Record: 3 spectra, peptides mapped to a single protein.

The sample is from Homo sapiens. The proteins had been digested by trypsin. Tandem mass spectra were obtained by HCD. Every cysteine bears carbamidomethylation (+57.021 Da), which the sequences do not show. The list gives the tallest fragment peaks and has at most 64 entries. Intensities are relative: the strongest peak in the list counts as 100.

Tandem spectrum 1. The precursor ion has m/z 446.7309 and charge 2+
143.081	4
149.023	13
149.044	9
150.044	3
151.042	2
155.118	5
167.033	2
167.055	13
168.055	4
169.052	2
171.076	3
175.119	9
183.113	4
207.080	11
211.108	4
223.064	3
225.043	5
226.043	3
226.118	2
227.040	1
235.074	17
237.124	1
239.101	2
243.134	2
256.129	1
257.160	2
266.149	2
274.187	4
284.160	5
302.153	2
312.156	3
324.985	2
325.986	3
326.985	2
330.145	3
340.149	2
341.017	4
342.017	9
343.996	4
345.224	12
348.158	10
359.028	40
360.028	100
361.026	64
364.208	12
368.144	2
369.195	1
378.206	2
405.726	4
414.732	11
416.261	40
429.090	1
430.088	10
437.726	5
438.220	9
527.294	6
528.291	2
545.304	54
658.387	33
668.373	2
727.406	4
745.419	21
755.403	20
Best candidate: M(ox)SLEAAVR
Reliability: near certain
Matched peaks: y5 at 545.304 | y4 at 416.261 | y6 at 658.387 | y7 at 745.419 | b2 at 235.074 | y3 at 345.224 | y7-H2O 2+ at 364.208 | a2 at 207.080 | precursor-CH4SO 2+ at 414.732 | b3 at 348.158 | y1 at 175.119 | precursor-NH3 2+ at 438.220 | y5-H2O at 527.294 | precursor-H2O 2+ at 437.726 | b3-CH4SO at 284.160 | y2 at 274.187 | y7-H2O at 727.406 | b2-CH4SO at 171.076 | b3-H2O at 330.145 | y2-NH3 at 257.160

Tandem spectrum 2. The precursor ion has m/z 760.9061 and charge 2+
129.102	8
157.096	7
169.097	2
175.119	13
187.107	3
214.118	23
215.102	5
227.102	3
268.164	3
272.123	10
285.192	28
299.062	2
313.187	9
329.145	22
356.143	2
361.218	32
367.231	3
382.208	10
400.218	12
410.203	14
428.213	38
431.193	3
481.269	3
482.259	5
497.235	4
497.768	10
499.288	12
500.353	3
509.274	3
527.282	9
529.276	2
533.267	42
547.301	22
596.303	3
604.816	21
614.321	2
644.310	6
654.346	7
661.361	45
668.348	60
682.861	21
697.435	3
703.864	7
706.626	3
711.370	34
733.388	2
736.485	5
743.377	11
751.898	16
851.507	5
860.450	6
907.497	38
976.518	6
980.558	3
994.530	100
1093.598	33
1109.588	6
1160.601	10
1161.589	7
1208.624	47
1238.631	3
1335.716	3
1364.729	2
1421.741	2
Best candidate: VGGVDVSFVKGDSVR
Reliability: near certain
Matched peaks: y9 at 994.530 | y11 at 1208.624 | y6 at 661.361 | y5 at 533.267 | b5 at 428.213 | y8 at 907.497 | y14 2+ at 711.370 | y10 at 1093.598 | y3 at 361.218 | a4 at 285.192 | b3 at 214.118 | int GGVD at 329.145 | y10 2+ at 547.301 | y11 2+ at 604.816 | y13 2+ at 682.861 | precursor-H2O 2+ at 751.898 | b5-H2O at 410.203 | y1 at 175.119 | a5 at 400.218 | a6 at 499.288 | b8-H2O at 743.377 | b12 at 1160.601 | y9 2+ at 497.768 | int GVD at 272.123 | b6 at 527.282 | b4 at 313.187 | a2 at 129.102 | b2 at 157.096 | y12 2+ at 654.346 | b9 at 860.450 | y9-H2O at 976.518 | int VD at 215.102 | int VS at 187.107 | b6-H2O at 509.274 | b7-H2O at 596.303 | y14 at 1421.741 | int VS-H2O at 169.097

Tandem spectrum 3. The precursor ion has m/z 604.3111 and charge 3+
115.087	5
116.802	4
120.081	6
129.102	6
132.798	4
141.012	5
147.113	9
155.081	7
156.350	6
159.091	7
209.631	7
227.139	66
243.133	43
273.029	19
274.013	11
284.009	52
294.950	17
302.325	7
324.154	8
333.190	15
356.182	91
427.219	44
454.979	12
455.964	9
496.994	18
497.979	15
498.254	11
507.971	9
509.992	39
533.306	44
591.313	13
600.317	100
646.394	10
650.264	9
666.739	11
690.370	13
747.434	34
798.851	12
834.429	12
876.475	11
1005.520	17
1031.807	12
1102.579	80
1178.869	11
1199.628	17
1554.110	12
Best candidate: (ac)-ALEAAGGPPEETLSLWK
Reliability: near certain
Matched peaks: y10 2+ at 600.317 | b3 at 356.182 | y9 at 1102.579 | b2 at 227.139 | b4 at 427.219 | y4 at 533.306 | int LE at 243.133 | y6 at 747.434 | y8 at 1005.520 | y10 at 1199.628 | y2 at 333.190 | y10-H2O 2+ at 591.313 | b5 at 498.254 | y7 at 876.475 | y5 at 646.394 | y1 at 147.113 | int PPE at 324.154 | int GP at 155.081 | W immonium at 159.091 | y1-H2O at 129.102

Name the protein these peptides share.
Endonuclease V (ENDOV, Q8N8Q3).

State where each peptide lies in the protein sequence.
ALEAAGGPPEETLSLWK (2-18), VGGVDVSFVKGDSVR (48-62), MSLEAAVR (215-222).

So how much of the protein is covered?
Of the 282 residues in the protein, the peptides cover 40, or 14%.